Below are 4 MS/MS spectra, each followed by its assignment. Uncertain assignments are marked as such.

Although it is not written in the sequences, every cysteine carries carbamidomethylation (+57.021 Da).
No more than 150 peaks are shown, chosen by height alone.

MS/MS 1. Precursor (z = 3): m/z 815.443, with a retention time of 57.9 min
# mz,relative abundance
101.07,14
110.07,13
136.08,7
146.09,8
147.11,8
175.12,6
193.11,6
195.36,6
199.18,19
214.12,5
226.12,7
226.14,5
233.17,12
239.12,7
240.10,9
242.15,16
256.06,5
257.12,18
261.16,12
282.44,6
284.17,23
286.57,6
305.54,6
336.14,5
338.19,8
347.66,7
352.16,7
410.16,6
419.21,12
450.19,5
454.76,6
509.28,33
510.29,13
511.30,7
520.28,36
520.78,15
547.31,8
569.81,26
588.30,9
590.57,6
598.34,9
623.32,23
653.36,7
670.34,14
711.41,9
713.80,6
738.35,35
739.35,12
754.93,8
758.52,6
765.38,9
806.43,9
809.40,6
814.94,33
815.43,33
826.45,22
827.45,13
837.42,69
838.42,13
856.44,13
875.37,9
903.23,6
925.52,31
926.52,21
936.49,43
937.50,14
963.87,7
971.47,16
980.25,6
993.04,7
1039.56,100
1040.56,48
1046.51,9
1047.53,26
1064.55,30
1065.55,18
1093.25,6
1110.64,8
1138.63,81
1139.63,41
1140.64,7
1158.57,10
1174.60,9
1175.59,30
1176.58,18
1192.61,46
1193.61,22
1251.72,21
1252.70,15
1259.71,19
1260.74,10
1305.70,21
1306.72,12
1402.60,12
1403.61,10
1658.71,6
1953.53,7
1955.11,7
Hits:
- IFIHSLDVNVIQQVVDNPQHK selected as M+1	90%
Taxon: Homo sapiens
Fragment matches:
Q immonium	101.07
H immonium	110.07
y_1	147.11
internal-VN	214.12
internal-PQ	226.12
a_2	233.17
internal-IQ	242.15
internal-QQ	257.12
b_2	261.16
y_2	284.17
y_7^2	419.21
y_4	509.28
y_4 iso1	510.29
b_4	511.30
b_9^2	520.28
b_10^2	569.81
y_10-17^2	588.30
b_5	598.34
y_5	623.32
y_11^2	653.36
b_6	711.41
y_6	738.35
b_7	826.45
b_7 iso1	827.45
y_7	837.42
y_7 iso1	838.42
b_8	925.52
b_8 iso1	926.52
y_8	936.49
y_8 iso1	937.50
b_9	1039.56
b_9 iso1	1040.56
y_9-17	1047.53
y_9	1064.55
y_9 iso1	1065.55
b_10	1138.63
b_10 iso1	1139.63
b_10 iso2	1140.64
y_10-18	1174.60
y_10-17	1175.59
y_10	1192.61
y_10 iso1	1193.61
b_11	1251.72
y_11	1305.70

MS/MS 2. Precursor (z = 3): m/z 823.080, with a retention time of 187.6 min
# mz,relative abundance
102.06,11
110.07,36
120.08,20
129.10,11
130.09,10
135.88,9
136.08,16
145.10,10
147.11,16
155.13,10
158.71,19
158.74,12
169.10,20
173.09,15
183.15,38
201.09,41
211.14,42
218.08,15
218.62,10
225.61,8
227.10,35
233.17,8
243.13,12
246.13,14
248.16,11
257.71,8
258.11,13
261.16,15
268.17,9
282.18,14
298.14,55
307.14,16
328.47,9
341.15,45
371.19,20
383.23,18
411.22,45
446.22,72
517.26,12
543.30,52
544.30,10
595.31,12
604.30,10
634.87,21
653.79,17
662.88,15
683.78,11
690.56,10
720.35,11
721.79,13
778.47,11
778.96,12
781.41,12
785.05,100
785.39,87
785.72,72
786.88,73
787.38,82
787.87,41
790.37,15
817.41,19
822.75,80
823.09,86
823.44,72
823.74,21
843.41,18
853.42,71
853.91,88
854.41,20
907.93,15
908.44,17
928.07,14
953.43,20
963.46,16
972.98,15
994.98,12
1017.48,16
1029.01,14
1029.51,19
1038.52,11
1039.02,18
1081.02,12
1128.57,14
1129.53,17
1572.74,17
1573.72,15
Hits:
- LPAELQELPGLSHQYWSAPSDK selected as M+1	80%
- LPAELQ(+0.98)ELPGLSHQYWSAPSDK	10%
Taxon: Homo sapiens
Fragment matches, taking the likeliest candidate:
E immonium	102.06
H immonium	110.07
y_1-18	129.10
y_1-17	130.09
Y immonium	136.08
y_1	147.11
a_2	183.15
b_2	211.14
internal-LPG	268.17
b_3	282.18
internal-PAE	298.14
internal-ELQ	371.19
a_4	383.23
b_4	411.22
y_4	446.22
y_5	517.26
y_6	604.30
b_7	781.41
y_21^3	785.05
y_21^3 iso1	785.39
y_21^3 iso2	785.72
y_14^2	786.88
y_14^2 iso1	787.38
y_14^2 iso2	787.87
y_7	790.37
prec^3	822.75
prec^3 iso1	823.09
y_15^2	843.41
y_16^2	907.93
y_8	953.43
y_17-17^2	963.46
y_20^2	1128.57
y_14	1572.74

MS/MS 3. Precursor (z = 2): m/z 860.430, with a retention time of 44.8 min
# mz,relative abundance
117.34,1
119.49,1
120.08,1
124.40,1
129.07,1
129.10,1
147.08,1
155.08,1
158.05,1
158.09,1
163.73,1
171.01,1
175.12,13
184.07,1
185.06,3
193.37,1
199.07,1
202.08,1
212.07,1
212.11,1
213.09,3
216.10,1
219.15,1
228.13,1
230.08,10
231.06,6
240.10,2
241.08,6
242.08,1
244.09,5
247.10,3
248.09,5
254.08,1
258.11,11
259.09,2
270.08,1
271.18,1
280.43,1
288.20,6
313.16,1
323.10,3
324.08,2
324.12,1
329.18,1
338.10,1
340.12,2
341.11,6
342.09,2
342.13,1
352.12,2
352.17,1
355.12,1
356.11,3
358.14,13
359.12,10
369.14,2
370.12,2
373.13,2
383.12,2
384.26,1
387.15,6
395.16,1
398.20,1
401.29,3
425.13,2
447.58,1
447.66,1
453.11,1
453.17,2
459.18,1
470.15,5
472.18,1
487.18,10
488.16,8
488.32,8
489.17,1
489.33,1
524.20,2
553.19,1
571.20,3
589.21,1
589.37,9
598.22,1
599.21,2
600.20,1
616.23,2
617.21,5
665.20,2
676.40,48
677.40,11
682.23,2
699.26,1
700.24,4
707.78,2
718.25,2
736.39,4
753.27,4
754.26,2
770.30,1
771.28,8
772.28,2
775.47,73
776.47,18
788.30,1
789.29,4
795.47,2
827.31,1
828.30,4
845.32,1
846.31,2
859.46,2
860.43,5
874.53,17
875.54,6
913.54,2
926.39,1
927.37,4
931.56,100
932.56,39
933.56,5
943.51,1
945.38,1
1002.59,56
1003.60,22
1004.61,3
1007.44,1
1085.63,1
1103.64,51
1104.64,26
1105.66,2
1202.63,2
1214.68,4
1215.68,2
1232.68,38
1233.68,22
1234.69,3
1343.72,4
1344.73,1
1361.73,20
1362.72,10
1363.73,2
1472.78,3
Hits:
- NDQEETAGVVSTSLIR selected as M+1	90%
Taxon: Homo sapiens
Fragment matches:
internal-AG	129.07
y_1-17	158.09
y_1	175.12
a_2	202.08
b_2-18	212.07
internal-DQ-28	216.10
internal-AGV	228.13
b_2	230.08
internal-QE-18	240.10
internal-EE-18	241.08
internal-EE-18 iso1	242.08
internal-DQ	244.09
internal-QE	258.11
internal-EE	259.09
y_2-17	271.18
y_2	288.20
internal-TAGV	329.18
b_3-18	340.12
b_3-17	341.11
internal-DQE-18	355.12
b_3	358.14
internal-QEE-18	369.14
internal-DQE	373.13
y_3-17	384.26
internal-QEE	387.15
y_3	401.29
a_4	459.18
b_4-17	470.15
b_4	487.18
y_4	488.32
y_4 iso1	489.33
y_5	589.37
b_5-18	598.22
b_5	616.23
y_6	676.40
y_6 iso1	677.40
b_6-18	699.26
b_6-17	700.24
y_14-18^2	736.39
b_7-18	770.30
b_7-17	771.28
b_7-17 iso1	772.28
y_7	775.47
y_7 iso1	776.47
b_7	788.30
b_8-18	827.31
b_8-17	828.30
b_8	845.32
y_8	874.53
y_8 iso1	875.54
b_9-18	926.39
b_9-17	927.37
y_9	931.56
y_9 iso1	932.56
y_9 iso2	933.56
y_10	1002.59
y_10 iso1	1003.60
y_11-18	1085.63
y_11	1103.64
y_11 iso1	1104.64
y_11 iso2	1105.66
y_12	1232.68
y_12 iso1	1233.68
y_12 iso2	1234.69
y_13-18	1343.72
y_13-18 iso1	1344.73
y_13	1361.73
y_13 iso1	1362.72
y_13 iso2	1363.73

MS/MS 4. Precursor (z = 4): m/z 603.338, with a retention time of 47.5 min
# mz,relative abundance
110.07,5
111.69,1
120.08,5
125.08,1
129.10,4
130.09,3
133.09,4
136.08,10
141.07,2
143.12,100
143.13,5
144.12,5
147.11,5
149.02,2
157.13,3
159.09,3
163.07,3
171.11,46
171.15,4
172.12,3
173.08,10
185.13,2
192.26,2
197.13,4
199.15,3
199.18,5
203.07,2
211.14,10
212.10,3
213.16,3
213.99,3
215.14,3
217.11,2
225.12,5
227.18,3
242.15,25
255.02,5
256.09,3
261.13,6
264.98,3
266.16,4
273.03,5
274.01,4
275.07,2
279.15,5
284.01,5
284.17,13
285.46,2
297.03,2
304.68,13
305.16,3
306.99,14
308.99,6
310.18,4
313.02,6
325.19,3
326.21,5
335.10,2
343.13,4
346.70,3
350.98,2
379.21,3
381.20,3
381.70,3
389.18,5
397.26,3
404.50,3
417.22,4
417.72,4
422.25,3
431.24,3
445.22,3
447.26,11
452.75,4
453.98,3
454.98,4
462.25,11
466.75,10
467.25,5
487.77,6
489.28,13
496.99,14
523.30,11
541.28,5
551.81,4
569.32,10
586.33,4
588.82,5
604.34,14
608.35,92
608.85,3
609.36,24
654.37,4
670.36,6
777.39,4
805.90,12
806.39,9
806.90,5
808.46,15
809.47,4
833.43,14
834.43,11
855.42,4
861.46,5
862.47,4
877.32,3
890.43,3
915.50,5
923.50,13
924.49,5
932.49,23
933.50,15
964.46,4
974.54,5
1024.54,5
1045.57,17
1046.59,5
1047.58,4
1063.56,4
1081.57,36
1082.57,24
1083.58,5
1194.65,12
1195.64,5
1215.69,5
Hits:
- GLAIQHPGTQVLIGTDSIPNLHK selected as M+1	90%
Taxon: Homo sapiens
Fragment matches:
H immonium	110.07
y_1-18	129.10
y_1-17	130.09
a_2	143.12
a_2 iso1	144.12
y_1	147.11
internal-LA-28	157.13
b_2	171.11
b_2 iso1	172.12
internal-LA	185.13
internal-LI-28	199.18
internal-DS	203.07
internal-IP	211.14
internal-PN	212.10
internal-VL	213.16
internal-LI	227.18
b_3	242.15
y_2-18	266.16
y_2	284.17
y_5^2	304.68
internal-IPN	325.19
b_8-17^2	379.21
y_3	397.26
y_8^2	462.25
y_10^2	541.28
b_11^2	551.81
y_11-18^2	588.82
y_5	608.35
y_5 iso1	609.36
y_12^2	654.37
y_7	808.46
y_7 iso1	809.47
y_8	923.50
y_8 iso1	924.49
y_9	1024.54
y_10-18	1063.56
y_10	1081.57
y_10 iso1	1082.57
y_10 iso2	1083.58
y_11	1194.65
b_12	1215.69

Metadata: Sample from Homo sapiens. Protease: trypsin. The data were collected using HCD fragmentation.